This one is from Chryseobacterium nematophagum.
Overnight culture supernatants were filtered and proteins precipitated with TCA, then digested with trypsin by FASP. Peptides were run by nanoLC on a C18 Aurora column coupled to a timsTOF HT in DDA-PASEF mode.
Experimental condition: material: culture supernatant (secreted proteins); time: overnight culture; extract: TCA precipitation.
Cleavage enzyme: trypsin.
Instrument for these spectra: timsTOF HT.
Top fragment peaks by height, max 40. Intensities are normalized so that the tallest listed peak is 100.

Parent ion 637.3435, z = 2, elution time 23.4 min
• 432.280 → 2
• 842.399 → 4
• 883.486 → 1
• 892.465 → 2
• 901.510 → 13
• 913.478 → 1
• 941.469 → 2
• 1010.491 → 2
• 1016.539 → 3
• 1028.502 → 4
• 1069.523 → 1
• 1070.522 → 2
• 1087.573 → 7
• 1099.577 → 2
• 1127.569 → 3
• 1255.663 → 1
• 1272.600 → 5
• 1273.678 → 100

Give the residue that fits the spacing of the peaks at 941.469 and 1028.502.
Difference 87.033, in line with serine (S) (residue mass 87.032).

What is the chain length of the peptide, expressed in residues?
12 residues in total.

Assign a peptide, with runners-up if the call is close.
- SVADPTRN[Deamidated]VSVK - 98%

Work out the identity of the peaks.
1273.678 [parent] | 901.510 [y8] | 1087.573 [y10] | 842.399 [b8] | 1028.502 [b10] | 1127.569 [b11] | 1016.539 [y9] | 432.280 [y4] | 1099.577 [a11] | 1010.491 [b10-18] | 941.469 [b9] | 913.478 [a9]

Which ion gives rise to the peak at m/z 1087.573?
Peak m/z 1087.573 -> y10: the last 10 residues (ADPTRNVSVK), charge 1+.

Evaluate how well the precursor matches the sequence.
The calculated m/z equals 637.3410; accordingly, the error equals +4.0 ppm.